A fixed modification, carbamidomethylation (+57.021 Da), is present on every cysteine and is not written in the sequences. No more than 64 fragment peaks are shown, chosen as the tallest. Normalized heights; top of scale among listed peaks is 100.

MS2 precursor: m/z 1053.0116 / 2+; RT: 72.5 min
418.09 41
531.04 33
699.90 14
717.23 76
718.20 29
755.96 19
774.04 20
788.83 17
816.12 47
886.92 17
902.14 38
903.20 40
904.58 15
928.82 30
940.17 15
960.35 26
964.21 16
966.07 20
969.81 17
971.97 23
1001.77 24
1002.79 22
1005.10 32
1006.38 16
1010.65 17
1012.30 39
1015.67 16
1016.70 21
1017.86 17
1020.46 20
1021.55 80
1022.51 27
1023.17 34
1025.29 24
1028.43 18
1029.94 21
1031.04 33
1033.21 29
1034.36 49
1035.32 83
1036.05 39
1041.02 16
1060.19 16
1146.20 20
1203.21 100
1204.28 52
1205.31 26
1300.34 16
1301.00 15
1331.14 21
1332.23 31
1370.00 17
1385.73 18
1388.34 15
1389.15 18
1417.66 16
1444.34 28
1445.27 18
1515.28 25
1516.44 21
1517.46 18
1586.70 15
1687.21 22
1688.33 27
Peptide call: M(+15.99)NAEGAALQGSGWVWLGVDK - almost certain
Modified residues: oxidation on M1 | Formula: C93H141N25O29S | Share of listed intensity explained: 32% | Bonds covered: 10 of 19 | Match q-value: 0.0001 | Stretches of unproven order: M1-A3, E4-G5, S11-W13, G17-K20
Matched peaks: 418.09 [y4] | 531.04 [y5] | 717.23 [y6] | 718.20 [y6 13C] | 755.96 [b8-H2O] | 774.04 [b8] | 816.12 [y7] | 886.92 [y17^2] | 902.14 [b9] | 1146.20 [y10] | 1203.21 [y11] | 1204.28 [y11 13C] | 1388.34 [b14] | 1444.34 [y13] | 1445.27 [y13 13C] | 1586.70 [y15]

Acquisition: enzyme=trypsin. The experiment used CID for fragmentation. Low-resolution MS/MS; allow 0.5 m/z on fragment masses.